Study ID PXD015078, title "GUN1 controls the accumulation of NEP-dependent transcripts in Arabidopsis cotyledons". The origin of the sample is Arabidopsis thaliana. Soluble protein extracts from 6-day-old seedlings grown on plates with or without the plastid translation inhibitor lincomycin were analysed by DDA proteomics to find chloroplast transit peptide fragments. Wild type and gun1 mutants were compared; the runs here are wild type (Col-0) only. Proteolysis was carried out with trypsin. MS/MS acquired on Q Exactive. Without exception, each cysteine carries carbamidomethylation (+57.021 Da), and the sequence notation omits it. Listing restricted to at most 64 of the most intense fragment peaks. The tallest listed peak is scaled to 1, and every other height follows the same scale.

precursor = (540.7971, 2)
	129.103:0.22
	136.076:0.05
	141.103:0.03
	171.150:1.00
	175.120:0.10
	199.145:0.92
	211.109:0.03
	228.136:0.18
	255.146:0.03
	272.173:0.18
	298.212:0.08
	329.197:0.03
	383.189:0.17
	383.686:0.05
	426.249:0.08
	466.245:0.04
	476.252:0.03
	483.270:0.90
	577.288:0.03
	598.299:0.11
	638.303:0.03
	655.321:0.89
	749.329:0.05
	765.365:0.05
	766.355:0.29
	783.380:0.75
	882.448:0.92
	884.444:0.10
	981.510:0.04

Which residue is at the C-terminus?
Arginine [R].

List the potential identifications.
VVVQGDGPGPR (0.99)

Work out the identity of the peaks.
171.150: a2 | 175.120: y1 | 199.145: b2 | 228.136: int(VQ) | 255.146: y2-NH3 | 272.173: y2 | 298.212: b3 | 329.197: y3 | 383.189: y8-H2O(2+) | 426.249: y4 | 466.245: y5-NH3 | 483.270: y5 | 598.299: y6 | 655.321: y7 | 765.365: y8-H2O | 766.355: y8-NH3 | 783.380: y8 | 882.448: y9 | 981.510: y10